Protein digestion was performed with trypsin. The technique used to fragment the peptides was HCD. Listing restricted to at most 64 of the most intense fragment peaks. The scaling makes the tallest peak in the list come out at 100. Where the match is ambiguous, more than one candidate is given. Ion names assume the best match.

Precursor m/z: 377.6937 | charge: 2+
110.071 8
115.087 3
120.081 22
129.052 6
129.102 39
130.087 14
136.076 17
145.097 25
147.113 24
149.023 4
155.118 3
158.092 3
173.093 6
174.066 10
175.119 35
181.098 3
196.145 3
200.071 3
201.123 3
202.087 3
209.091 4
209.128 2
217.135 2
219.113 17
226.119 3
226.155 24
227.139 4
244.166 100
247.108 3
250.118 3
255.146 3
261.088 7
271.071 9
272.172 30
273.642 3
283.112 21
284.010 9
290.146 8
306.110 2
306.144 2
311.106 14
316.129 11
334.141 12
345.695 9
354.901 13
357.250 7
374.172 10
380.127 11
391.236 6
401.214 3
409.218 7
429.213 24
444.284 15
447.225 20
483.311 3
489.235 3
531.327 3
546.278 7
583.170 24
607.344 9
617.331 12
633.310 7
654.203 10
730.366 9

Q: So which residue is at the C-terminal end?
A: That is lysine (K).

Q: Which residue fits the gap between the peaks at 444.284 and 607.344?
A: The peaks are 163.060 apart, matching tyrosine (Y) with residue mass 163.063.

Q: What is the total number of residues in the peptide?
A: It has 6 residues.

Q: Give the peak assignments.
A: y(1)-H2O at 129.102 | y(1)-NH3 at 130.087 | imm. Y at 136.076 | y(1) at 147.113 | y(2)-H2O at 226.155 | y(2)-NH3 at 227.139 | y(2) at 244.166 | b(2)-CH4SO at 247.108 | a(2) at 283.112 | b(2) at 311.106 | b(3)-CH4SO at 334.141 | precursor-CH4SO++ at 345.695 | y(3) at 357.250 | b(3)-H2O at 380.127 | y(4) at 444.284 | b(4)-CH4SO at 447.225 | y(5) at 607.344

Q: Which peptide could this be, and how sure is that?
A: M[+15.9949]YSIPK
P(correct): 0.99